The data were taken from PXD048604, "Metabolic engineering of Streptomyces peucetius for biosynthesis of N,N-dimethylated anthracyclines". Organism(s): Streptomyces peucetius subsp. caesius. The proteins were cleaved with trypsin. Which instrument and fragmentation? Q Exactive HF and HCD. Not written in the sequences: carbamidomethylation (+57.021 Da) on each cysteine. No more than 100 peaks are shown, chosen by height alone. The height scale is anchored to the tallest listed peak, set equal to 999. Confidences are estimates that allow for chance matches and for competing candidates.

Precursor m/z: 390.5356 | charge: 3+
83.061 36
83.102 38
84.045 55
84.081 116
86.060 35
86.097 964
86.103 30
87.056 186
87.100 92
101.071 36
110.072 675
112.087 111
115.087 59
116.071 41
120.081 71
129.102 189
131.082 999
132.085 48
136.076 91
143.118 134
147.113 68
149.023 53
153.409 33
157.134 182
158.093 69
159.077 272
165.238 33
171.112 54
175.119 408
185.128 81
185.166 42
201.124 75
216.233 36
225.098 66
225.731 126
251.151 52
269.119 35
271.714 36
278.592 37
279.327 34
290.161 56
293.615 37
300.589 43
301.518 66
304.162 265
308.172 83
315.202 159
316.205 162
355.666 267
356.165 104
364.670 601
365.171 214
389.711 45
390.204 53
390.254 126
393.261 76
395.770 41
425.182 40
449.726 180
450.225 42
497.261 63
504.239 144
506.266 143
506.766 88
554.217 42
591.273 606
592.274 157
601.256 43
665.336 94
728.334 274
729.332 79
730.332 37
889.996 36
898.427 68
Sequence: SALGIHSAEER
Conf.: 99%
Next best: none close
Calculated monoisotopic mass: 1168.5836 Da
Mass error: +1.1 ppm
Bond coverage: 7 of 10
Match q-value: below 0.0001
Observed mass: 1168.585 Da
Stretches of unproven order: S1-A2, G4-I5, A8-E9
Peak annotations: imm. E-H2O = 84.045; imm. L/I = 86.097; imm. L/I iso1 = 87.100; imm. H = 110.072; imm. R-NH3 = 112.087; a2 = 131.082; a2 iso1 = 132.085; int LG-CO = 143.118; int AL-CO = 157.134; y1-NH3 = 158.093; b2 = 159.077; int LG = 171.112; y1 = 175.119; int AL = 185.128; int HS = 225.098; int IH = 251.151; y2 = 304.162; int GIH = 308.172; y6-H2O²⁺ = 355.666; y6-H2O²⁺ iso1 = 356.165; y6²⁺ = 364.670; y6²⁺ iso1 = 365.171; int HSAE = 425.182; y8²⁺ = 449.726; y8²⁺ iso1 = 450.225; y9-H2O²⁺ = 497.261; y4 = 504.239; y9²⁺ = 506.266; y9²⁺ iso1 = 506.766; y5 = 591.273; y5 iso1 = 592.274; y6 = 728.334; y6 iso1 = 729.332; y6 iso2 = 730.332